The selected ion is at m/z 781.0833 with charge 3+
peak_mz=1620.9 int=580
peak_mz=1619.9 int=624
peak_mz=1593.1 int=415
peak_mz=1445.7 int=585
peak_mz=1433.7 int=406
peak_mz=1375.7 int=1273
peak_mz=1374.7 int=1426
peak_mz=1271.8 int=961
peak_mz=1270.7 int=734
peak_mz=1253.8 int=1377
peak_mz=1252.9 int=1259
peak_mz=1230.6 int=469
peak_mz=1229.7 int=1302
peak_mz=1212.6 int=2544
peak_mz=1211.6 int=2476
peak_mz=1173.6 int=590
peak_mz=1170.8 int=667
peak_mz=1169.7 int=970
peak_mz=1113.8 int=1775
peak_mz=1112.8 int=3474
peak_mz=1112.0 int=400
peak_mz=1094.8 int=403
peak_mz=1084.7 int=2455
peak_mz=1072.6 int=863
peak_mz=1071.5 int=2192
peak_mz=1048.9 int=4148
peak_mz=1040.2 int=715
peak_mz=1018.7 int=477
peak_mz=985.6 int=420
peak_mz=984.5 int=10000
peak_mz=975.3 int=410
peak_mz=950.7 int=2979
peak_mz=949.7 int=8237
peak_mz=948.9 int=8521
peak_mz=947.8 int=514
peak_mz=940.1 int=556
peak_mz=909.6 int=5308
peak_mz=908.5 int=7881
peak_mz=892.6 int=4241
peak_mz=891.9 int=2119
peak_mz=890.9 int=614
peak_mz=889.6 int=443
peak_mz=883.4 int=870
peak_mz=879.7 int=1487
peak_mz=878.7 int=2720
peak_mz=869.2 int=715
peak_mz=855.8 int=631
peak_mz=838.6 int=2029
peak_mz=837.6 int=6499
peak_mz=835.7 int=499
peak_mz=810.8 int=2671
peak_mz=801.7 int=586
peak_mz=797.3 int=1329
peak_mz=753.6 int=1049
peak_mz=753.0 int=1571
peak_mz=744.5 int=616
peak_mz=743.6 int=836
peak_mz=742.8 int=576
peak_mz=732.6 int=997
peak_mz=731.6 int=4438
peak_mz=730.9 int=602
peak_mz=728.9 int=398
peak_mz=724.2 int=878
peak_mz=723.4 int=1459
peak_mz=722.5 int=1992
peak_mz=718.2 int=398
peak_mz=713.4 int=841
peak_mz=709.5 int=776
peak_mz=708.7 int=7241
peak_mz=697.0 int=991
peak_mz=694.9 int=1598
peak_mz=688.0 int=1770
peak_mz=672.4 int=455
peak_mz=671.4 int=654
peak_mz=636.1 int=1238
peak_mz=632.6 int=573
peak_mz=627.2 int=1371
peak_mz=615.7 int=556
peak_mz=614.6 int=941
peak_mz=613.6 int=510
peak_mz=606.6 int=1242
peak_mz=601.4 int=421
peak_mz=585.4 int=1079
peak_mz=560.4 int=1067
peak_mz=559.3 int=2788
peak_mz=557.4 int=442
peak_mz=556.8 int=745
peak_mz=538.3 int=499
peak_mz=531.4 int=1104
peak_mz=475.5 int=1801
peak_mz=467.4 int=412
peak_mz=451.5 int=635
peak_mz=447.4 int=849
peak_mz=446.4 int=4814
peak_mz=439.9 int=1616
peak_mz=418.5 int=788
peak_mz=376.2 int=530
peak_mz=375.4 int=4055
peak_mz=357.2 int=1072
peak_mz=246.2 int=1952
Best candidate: [iTRAQ8plex]-LLTVFAYGTYADYLAEAR [0.99]
Calculated mass: 2340.2309 Da; Share of listed intensity explained: 66%; Bonds covered: 16 of 17
Peak annotations: 246.2 is y2, 375.4 is y3, 376.2 is y3 iso1, 418.5 is b1, 439.9 is b5(2+), 446.4 is y4, 447.4 is y4 iso1, 475.5 is b6(2+), 531.4 is b2, 559.3 is y5, 560.4 is y5 iso1, 606.6 is y11-18(2+), 614.6 is b3-18, 627.2 is b9-18(2+), 632.6 is b3, 636.1 is b9(2+), 688.0 is y12-18(2+), 697.0 is y12(2+), 708.7 is b10-18(2+), 722.5 is y6, 731.6 is b4, 753.0 is b11(2+), 801.7 is b12-18(2+), 810.8 is b12(2+), 837.6 is y7, 838.6 is y7 iso1, 855.8 is y15(2+), 878.7 is b5, 879.7 is b5 iso1, 908.5 is y8, 909.6 is y8 iso1, 948.9 is b14(2+), 975.3 is b15-18(2+), 984.5 is b15(2+), 1048.9 is b16(2+), 1071.5 is y9, 1072.6 is y9 iso1, 1094.8 is b7-18, 1112.8 is b7, 1113.8 is b7 iso1, 1169.7 is b8, 1170.8 is b8 iso1, 1229.7 is y11, 1230.6 is y11 iso1, 1252.9 is b9-18, 1270.7 is b9, 1619.9 is b12, 1620.9 is b12 iso1

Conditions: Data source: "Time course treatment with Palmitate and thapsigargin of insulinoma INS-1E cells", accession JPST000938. The sample material stems from Rattus rattus. Digestion protease: trypsin. Fragmentation by CID; spectra measured on LTQ Orbitrap Velos. Expect fragment mass errors of up to 0.5 m/z.